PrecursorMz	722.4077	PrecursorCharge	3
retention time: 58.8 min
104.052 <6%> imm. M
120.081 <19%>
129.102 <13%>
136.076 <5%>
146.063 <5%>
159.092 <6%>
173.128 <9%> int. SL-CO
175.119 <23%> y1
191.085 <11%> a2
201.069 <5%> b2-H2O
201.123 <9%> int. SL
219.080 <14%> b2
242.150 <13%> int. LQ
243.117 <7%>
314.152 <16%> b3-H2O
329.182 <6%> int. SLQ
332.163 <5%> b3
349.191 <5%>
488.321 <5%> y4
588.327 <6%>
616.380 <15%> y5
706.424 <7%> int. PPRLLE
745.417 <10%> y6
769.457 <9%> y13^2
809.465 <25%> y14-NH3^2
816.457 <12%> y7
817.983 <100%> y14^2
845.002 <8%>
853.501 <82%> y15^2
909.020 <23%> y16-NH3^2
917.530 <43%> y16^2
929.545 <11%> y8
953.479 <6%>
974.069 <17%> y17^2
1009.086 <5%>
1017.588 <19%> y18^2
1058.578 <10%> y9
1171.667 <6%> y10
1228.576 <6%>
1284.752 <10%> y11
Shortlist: {"MSLQAPPRLLELAEQSLLR": "secure"}
PTMs: none; Elemental formula: C95H165N27O28S; Calculated mass: 2164.2038 Da; Intensity explained: 85%; Cleavages seen: 15 of 18; Residues the ladder does not order: P7-R8, S16-L18

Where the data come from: Recorded for this sample: run type: standard. The peptide ions were fragmented by HCD. The peptides are synthetic standards.